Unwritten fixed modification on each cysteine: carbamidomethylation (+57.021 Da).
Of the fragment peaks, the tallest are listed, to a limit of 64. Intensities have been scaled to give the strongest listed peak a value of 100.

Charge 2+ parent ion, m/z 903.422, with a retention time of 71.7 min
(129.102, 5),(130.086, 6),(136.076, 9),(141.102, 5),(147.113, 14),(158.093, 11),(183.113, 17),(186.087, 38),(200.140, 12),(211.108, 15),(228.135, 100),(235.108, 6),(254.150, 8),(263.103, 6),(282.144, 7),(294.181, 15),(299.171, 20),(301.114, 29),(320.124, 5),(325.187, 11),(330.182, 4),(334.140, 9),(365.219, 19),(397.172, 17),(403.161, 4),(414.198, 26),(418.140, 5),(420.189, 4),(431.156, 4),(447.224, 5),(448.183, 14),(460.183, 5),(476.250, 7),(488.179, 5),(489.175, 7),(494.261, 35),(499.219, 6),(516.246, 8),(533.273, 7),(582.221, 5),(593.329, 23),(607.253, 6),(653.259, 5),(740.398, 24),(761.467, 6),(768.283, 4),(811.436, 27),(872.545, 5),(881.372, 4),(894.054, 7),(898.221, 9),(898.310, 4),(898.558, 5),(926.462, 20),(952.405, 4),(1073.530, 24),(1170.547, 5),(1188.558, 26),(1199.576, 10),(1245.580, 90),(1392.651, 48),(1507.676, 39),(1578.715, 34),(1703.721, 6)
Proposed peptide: INADFGS(fo)FDAFVEAFK
Confidence: 90%
Mods: formylation on S7; Molecular formula: C85H116N18O26; Bonds covered: 14 of 15; Taxon: Synechocystis sp.; Neutral mass: 1804.829 Da; Order not fixed by the main ion series: I1-N2
What each peak is:
y(1)	147.113
y(2)	294.181
y(3)	365.219
y(4)	494.261
y(5)	593.329
y(6)	740.398
y(7)	811.436
y(8)	926.462
y(9)	1073.530
y(10)	1188.558
y(11)	1245.580
y(12)	1392.651
y(13)	1507.676
y(14)	1578.715
b(2)	228.135
b(3)	299.171
b(4)	414.198
y(1)-18	129.102
y(1)-17	130.086
y(4)-18	476.250
y(10)-18	1170.547
b(2)-17	211.108
b(3)-17	282.144
b(4)-17	397.172
a(2)	200.140
int NA-28	158.093
int NA	186.087
int DF-28	235.108
int DF	263.103
int NAD	301.114
int DFG	320.124
int ADF	334.140
int AFVE	447.224
int NADF	448.183

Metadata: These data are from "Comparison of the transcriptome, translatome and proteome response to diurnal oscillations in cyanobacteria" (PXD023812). Source organism: Synechocystis sp. PCC 6803 substr. GT-I. The sample: strain: PCC 6803 substrain GT-I; material: cells; medium: BG-11; setting: turbidostat photobioreactor, artificial day-night light regime, 7% CO2. Digestion of the proteins employed trypsin. These are HCD spectra acquired on Q Exactive HF.